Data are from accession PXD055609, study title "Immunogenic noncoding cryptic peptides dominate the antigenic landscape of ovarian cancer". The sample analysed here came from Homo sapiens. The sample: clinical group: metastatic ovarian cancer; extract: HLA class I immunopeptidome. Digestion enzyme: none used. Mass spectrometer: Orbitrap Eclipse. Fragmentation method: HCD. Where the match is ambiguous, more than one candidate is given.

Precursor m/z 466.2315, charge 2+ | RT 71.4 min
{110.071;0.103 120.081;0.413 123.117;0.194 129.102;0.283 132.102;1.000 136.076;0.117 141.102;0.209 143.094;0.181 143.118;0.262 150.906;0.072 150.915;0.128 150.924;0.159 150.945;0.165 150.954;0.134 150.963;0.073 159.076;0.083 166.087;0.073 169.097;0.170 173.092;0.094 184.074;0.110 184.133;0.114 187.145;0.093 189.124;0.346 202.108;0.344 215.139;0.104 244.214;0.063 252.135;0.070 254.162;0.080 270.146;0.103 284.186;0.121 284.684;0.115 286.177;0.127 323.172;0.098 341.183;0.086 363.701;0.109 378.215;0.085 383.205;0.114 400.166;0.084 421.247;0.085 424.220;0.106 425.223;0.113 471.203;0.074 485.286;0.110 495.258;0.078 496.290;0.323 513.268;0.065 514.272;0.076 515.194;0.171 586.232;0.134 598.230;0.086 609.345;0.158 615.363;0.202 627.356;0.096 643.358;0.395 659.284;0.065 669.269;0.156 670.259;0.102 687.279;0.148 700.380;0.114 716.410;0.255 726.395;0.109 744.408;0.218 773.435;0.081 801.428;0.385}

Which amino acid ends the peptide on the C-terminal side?
L/I (leucine or isoleucine).

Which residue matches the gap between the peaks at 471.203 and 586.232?
Gap of 115.029 observed, consistent with residue mass 115.027 for aspartate (D).

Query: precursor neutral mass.
Applying (m/z − 1.00728) × 2 yields 930.448 Da.

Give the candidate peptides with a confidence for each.
APMGNDTIL [very strong]

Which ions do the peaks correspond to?
132.102 (y1), 141.102 (a2), 169.097 (b2), 471.203 (b5), 586.232 (b6), 659.284 (a7), 669.269 (b7-H2O), 670.259 (b7-NH3), 687.279 (b7)

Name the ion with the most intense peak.
You are looking at y1 at m/z 132.102, which corresponds to the last residue (L), charge 1+.

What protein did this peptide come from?
Aryl hydrocarbon receptor (AHR, P35869), residues 501 to 509.